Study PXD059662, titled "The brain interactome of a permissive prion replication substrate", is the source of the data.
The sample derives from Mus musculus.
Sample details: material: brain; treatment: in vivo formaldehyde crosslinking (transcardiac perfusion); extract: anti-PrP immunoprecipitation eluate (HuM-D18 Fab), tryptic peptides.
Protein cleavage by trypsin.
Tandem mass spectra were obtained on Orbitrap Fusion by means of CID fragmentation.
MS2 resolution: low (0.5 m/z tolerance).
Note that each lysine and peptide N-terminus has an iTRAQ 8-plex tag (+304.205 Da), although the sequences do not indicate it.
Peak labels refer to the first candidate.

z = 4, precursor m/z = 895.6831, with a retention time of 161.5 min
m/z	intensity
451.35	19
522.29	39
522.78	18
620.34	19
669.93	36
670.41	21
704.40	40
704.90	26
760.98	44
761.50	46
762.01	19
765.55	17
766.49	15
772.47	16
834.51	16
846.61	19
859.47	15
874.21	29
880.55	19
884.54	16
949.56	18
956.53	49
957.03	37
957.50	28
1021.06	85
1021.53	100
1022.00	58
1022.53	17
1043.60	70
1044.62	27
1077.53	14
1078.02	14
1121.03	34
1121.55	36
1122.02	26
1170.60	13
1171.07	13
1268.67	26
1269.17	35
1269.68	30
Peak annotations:
1021.06 → y14 2+
1043.60 → b6
956.53 → y13 2+
1121.03 → y16 2+
1044.62 → b6 M+1
1268.67 → y19 2+
620.34 → b3-H2O or b8 2+
880.55 → b5
451.35 → y1
765.55 → y3
834.51 → b12 2+
1077.53 → y15 2+
1170.60 → y17 2+
First choice: SFVQNYPVVSIEDPFDQDDWGAWQK as its M+1 isotope [0.55]; SFVQNYPVVSIEDPFDQ[+0.9840]DDWGAWQK [0.20]; SFVQNYPVVSIEDPFDQDDWGAWQ[+0.9840]K [0.10]; something unlisted [0.15]
Measured neutral mass: 3578.703 Da (M+1 peak)